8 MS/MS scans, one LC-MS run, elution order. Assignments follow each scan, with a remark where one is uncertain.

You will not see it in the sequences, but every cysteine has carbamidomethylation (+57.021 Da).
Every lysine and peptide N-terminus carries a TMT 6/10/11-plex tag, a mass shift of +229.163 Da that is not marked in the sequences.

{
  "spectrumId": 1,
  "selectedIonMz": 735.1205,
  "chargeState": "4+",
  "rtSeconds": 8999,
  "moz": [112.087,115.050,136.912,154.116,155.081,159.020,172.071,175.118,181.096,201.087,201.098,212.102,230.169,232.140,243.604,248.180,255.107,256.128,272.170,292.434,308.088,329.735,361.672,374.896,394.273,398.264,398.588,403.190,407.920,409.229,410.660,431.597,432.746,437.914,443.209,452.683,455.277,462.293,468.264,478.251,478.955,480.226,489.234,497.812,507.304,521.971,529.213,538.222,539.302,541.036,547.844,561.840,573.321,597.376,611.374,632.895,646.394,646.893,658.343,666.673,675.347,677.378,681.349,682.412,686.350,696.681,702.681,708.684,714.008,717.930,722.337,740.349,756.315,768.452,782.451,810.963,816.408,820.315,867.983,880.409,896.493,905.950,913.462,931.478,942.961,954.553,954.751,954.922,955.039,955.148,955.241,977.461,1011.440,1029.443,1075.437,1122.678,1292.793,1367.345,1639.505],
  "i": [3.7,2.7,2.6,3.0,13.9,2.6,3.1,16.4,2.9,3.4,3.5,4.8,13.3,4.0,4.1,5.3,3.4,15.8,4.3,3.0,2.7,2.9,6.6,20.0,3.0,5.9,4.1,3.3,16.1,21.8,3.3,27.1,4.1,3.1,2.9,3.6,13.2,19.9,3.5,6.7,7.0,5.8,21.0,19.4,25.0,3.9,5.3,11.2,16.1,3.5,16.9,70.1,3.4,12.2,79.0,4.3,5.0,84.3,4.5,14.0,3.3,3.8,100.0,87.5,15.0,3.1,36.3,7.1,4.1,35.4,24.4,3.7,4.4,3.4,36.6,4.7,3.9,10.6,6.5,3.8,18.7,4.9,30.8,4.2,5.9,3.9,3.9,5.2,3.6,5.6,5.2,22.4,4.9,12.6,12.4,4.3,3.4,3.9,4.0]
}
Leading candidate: KAHQAQVAAAEGGGGAPGTPM[Oxidation]S[Phospho]PHR, probability 99%
Fragment ions:
* 112.087 = imm(R-NH3)
* 115.050 = GG internal
* 155.081 = PG internal
* 172.071 = GGG internal
* 175.118 = y1
* 201.087 = AE internal
* 230.169 = tag ion
* 256.128 = PGT internal
* 329.735 = b2²⁺
* 361.672 = y6-H3PO4²⁺
* 374.896 = b6³⁺
* 398.264 = b3²⁺
* 407.920 = b7³⁺
* 409.229 = y3
* 410.660 = y6²⁺
* 431.597 = b8³⁺
* 455.277 = b9³⁺
* 462.293 = b4²⁺
* 478.251 = y4-H3PO4
* 478.955 = b10³⁺
* 489.234 = y9-H3PO4²⁺
* 497.812 = b5²⁺
* 521.971 = b11³⁺
* 529.213 = y9-H2O²⁺
* 538.222 = y9²⁺
* 561.840 = b6²⁺
* 611.374 = b7²⁺
* 646.893 = b8²⁺
* 682.412 = b9²⁺
* 717.930 = b10²⁺
* 722.337 = y6-H3PO4
* 756.315 = y6-CH4SO
* 782.451 = b11²⁺
* 810.963 = b12²⁺
* 820.315 = y6
* 867.983 = b14²⁺
* 880.409 = y8-H3PO4
* 896.493 = b15²⁺
* 977.461 = y9-H3PO4
* 1011.440 = y9-CH4SO
* 1075.437 = y9
* 1122.678 = b6

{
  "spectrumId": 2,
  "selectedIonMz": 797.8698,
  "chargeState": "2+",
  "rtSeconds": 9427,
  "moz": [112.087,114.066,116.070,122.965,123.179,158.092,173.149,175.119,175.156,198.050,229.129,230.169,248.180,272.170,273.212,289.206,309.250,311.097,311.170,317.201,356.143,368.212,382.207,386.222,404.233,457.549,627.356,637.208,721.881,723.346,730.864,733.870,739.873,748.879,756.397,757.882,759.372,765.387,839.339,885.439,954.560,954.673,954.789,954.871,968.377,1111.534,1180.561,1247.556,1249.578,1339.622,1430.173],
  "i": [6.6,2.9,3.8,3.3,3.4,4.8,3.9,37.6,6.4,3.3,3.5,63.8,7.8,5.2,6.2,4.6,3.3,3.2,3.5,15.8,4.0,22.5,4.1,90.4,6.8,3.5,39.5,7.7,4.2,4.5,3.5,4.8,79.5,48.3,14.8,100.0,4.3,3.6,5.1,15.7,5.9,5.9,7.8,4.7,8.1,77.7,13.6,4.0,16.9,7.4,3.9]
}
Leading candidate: SS[Phospho]PEEEPAAAAAR, probability 99%
Fragment ions:
* 112.087 = imm(R-NH3)
* 158.092 = y1-NH3
* 175.119 = y1
* 229.129 = y2-NH3
* 230.169 = tag ion
* 289.206 = a1
* 311.170 = PAAA internal
* 317.201 = b1
* 356.143 = PEE internal
* 382.207 = PAAAA internal
* 386.222 = b2-H3PO4
* 627.356 = y7
* 748.879 = prec-H3PO4²⁺
* 756.397 = y8
* 839.339 = b5
* 885.439 = y9
* 968.377 = b6
* 1111.534 = y11
* 1180.561 = b10-H3PO4

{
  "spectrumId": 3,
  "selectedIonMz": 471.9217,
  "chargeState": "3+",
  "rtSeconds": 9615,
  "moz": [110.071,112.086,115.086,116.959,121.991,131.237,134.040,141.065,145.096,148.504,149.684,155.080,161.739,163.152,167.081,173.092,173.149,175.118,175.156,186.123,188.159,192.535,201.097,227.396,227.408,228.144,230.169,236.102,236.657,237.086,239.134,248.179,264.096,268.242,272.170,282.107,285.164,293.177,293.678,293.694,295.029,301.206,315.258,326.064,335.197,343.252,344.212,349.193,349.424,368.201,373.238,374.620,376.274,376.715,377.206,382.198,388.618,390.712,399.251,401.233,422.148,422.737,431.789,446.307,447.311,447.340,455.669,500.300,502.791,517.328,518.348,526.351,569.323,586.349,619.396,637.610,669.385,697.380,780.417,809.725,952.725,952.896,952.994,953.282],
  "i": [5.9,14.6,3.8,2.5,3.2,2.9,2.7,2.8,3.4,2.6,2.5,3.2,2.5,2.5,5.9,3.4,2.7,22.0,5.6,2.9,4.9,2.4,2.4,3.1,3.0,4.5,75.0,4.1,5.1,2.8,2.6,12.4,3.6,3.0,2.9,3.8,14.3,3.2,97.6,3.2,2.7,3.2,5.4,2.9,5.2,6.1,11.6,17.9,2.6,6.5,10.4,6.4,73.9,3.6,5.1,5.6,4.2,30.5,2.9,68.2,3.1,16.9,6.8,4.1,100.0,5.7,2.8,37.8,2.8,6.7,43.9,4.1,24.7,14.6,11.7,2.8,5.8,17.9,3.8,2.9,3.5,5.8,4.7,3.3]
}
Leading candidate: NGVS[Phospho]QTAAK, probability 99%
Fragment ions:
* 145.096 = TA-CO internal
* 155.080 = TA-H2O internal
* 173.092 = TA internal
* 230.169 = tag ion
* 344.212 = b1
* 373.238 = a2
* 376.274 = y1
* 401.233 = b2
* 447.311 = y2
* 500.300 = b3
* 518.348 = y3
* 569.323 = b4-H3PO4
* 619.396 = y4
* 697.380 = b5-H3PO4

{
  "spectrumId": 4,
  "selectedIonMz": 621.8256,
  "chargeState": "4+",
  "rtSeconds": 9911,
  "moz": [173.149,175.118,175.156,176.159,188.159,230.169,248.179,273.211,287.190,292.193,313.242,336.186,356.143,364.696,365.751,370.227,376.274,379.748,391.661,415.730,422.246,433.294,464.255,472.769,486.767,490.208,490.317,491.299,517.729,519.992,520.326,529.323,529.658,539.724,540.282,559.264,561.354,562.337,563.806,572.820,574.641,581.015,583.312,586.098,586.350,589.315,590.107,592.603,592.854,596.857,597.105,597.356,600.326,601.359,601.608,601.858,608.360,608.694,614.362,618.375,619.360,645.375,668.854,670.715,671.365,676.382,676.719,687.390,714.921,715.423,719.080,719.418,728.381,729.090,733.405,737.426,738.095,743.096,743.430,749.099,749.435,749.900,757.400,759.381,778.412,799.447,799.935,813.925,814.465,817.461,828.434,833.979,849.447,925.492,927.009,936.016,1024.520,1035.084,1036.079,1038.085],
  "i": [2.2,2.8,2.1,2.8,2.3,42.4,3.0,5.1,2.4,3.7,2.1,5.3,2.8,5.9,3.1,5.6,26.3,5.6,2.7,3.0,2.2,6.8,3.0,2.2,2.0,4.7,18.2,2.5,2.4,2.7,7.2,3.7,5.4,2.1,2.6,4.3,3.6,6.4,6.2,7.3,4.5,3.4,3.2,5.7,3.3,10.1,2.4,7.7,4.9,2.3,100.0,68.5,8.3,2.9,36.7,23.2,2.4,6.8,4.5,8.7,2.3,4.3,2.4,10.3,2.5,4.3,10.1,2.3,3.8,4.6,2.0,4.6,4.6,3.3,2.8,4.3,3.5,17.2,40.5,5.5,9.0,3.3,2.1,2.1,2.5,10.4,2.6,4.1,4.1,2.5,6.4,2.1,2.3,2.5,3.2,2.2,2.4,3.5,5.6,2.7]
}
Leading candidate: AGGGAGAGAAKSS[Phospho]DGAAAGAGGK, probability 55% / AGGGAGAGAAKS[Phospho]SDGAAAGAGGK, probability 45%
Localization is not certain.
Fragment ions (top candidate):
* 230.169 = tag ion
* 273.211 = a1
* 376.274 = y1
* 433.294 = y2
* 490.317 = y3
* 561.354 = y4
* 600.326 = b6
* 614.362 = b11²⁺
* 618.375 = y5
* 671.365 = b7
* 728.381 = b8
* 749.900 = b14-H3PO4²⁺
* 778.412 = b15-H3PO4²⁺
* 813.925 = b16-H3PO4²⁺
* 814.465 = y8-NH3
* 849.447 = b17-H3PO4²⁺

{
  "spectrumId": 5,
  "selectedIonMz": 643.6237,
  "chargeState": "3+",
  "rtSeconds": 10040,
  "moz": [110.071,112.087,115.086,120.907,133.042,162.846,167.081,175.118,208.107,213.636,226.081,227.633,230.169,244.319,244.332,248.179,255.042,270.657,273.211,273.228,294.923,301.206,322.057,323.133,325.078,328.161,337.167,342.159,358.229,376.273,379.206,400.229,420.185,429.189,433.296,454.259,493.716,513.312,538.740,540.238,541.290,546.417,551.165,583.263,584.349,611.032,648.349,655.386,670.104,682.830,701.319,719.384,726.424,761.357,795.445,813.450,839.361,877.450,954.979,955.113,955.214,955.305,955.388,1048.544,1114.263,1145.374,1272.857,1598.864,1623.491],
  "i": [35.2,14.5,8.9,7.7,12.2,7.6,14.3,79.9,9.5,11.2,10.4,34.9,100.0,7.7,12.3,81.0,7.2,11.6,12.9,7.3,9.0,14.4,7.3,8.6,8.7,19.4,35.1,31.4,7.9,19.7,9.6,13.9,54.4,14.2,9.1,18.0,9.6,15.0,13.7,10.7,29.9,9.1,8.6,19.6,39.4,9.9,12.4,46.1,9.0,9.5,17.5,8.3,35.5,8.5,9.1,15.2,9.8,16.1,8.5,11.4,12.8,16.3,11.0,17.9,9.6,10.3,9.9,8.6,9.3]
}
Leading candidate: SHSCSS[Phospho]PSAAALM[Oxidation]AAR, probability 70% / SHSCS[Phospho]SPSAAALM[Oxidation]AAR, probability 25%
Localization is not certain.
Fragment ions (top candidate):
* 110.071 = imm(H)
* 112.087 = imm(R-NH3)
* 133.042 = imm(C(cam))
* 175.118 = y1
* 227.633 = b2²⁺
* 230.169 = tag ion
* 342.159 = b4-H2O²⁺
* 400.229 = y4-CH4SO
* 429.189 = b6-H3PO4²⁺
* 454.259 = b2
* 513.312 = y5-CH4SO
* 541.290 = b3
* 584.349 = y6-CH4SO
* 648.349 = y6
* 655.386 = y7-CH4SO
* 701.319 = b4
* 719.384 = y7
* 726.424 = y8-CH4SO
* 813.450 = y9-CH4SO
* 877.450 = y9

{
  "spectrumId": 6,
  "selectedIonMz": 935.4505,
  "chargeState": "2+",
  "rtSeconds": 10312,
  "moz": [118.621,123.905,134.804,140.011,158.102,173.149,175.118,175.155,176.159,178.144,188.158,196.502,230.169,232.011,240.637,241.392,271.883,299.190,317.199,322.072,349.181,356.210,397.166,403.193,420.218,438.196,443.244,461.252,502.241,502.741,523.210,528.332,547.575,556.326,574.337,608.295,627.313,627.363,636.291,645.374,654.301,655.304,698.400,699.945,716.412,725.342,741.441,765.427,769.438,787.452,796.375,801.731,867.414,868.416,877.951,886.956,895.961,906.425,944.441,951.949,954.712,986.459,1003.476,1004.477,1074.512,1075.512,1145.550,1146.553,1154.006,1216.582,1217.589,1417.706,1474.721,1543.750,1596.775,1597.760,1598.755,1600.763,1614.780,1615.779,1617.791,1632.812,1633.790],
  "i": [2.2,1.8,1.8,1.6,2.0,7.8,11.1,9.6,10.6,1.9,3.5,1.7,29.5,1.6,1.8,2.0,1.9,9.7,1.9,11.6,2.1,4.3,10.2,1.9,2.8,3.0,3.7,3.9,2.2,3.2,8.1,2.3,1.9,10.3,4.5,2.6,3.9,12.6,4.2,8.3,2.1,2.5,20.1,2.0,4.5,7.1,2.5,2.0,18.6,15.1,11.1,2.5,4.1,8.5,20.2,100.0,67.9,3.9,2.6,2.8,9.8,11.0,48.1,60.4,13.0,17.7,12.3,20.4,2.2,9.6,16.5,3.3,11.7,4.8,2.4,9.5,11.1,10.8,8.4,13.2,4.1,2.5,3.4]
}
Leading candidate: S[Phospho]GSLAAAPPSSSQASSR, probability 99%
Fragment ions:
* 175.118 = y1
* 230.169 = tag ion
* 349.181 = y3
* 356.210 = b2-H3PO4
* 397.166 = b1
* 403.193 = y4-NH3
* 420.218 = y4
* 443.244 = b3-H3PO4
* 502.241 = y10²⁺
* 523.210 = b3-H2O
* 556.326 = b4-H3PO4
* 627.363 = b5-H3PO4
* 636.291 = b4-H2O
* 654.301 = b4
* 698.400 = b6-H3PO4
* 725.342 = b5
* 769.438 = b7-H3PO4
* 796.375 = b6
* 867.414 = b7
* 906.425 = y9
* 1003.476 = y10
* 1004.477 = y10 iso1
* 1074.512 = y11
* 1145.550 = y12
* 1216.582 = y13

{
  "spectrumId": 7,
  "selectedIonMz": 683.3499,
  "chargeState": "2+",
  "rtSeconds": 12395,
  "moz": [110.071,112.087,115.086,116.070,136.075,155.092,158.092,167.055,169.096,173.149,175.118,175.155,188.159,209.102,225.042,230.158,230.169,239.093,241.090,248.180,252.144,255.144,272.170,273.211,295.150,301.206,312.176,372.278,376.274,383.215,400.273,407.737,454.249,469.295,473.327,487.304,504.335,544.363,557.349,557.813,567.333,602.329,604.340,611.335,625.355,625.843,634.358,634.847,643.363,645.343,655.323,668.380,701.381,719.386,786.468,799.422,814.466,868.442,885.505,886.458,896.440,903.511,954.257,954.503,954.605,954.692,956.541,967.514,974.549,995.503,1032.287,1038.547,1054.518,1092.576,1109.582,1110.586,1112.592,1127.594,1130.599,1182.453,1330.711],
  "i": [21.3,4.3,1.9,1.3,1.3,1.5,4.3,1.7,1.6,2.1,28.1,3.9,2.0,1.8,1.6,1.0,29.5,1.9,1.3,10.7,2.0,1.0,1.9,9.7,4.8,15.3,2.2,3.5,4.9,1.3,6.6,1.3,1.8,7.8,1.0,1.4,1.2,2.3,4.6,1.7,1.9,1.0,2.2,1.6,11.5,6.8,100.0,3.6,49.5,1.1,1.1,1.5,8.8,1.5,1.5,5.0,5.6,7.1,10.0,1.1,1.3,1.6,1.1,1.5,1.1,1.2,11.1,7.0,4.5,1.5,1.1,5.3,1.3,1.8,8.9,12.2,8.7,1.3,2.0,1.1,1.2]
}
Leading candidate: AVS[Phospho]MTLAAHR, probability 98%
Fragment ions:
* 110.071 = imm(H)
* 112.087 = imm(R-NH3)
* 158.092 = y1-NH3
* 175.118 = y1
* 209.102 = AH internal
* 230.169 = tag ion
* 273.211 = a1
* 295.150 = y2-NH3
* 301.206 = b1
* 312.176 = y2
* 372.278 = a2
* 383.215 = y3
* 400.273 = b2
* 454.249 = y4
* 469.295 = b3-H3PO4
* 567.333 = y5
* 634.358 = prec-H3PO4²⁺
* 668.380 = y6
* 701.381 = b5-H3PO4
* 799.422 = y7
* 814.466 = b6-H3PO4
* 868.442 = y8-H3PO4
* 885.505 = b7-H3PO4
* 956.541 = b8-H3PO4
* 967.514 = y9-H3PO4
* 1054.518 = b8

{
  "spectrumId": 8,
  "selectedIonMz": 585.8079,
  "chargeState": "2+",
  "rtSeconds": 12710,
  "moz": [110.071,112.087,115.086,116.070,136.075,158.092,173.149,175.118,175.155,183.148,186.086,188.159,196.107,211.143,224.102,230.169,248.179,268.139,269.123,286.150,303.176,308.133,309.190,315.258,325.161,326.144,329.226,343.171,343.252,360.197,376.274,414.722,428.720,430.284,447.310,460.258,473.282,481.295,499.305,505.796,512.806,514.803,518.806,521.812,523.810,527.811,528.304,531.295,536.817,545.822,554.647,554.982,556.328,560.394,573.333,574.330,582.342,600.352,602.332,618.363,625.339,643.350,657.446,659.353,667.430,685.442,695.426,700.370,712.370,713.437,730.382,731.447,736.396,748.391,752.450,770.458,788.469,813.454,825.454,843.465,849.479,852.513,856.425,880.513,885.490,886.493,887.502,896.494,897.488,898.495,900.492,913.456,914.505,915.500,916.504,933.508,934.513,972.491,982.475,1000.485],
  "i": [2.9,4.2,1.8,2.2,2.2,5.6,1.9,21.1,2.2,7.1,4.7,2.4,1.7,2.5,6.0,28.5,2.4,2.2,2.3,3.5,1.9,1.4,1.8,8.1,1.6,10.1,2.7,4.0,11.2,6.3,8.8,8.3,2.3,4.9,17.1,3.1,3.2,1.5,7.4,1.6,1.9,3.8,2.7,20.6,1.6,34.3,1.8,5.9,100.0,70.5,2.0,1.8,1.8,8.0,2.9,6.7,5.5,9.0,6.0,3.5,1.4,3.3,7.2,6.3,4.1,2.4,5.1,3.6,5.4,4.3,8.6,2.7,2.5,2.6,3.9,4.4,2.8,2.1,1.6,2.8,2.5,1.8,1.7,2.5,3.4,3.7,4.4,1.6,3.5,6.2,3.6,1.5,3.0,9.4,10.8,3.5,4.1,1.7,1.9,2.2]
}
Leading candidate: LSS[Phospho]TLGQR, probability 95%
Fragment ions:
* 112.087 = imm(R-NH3)
* 158.092 = y1-NH3
* 175.118 = y1
* 230.169 = tag ion
* 286.150 = y2-NH3
* 303.176 = y2
* 315.258 = a1
* 343.171 = y3-NH3
* 343.252 = b1
* 360.197 = y3
* 430.284 = b2
* 473.282 = y4
* 499.305 = b3-H3PO4
* 536.817 = prec-H3PO4²⁺
* 574.330 = y5
* 600.352 = b4-H3PO4
* 643.350 = y6-H3PO4
* 713.437 = b5-H3PO4
* 730.382 = y7-H3PO4
* 770.458 = b6-H3PO4

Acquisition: This one is from Chlamydomonas reinhardtii. The study asks how the kinase CDKL5 (LF5) is activated by LF2 and how its loss changes cilia in Chlamydomonas. Purified flagella from wild type and lf5 mutant cells, along with CDKL5 mutant and rescued strains, were compared by TMT-labelled proteomics and phosphoproteomics. Each run holds a TMT mix of several strains. Experimental condition: method: TMT 6-plex, Q Exactive Plus. Peptides were generated by digestion with trypsin. Dissociation method: HCD.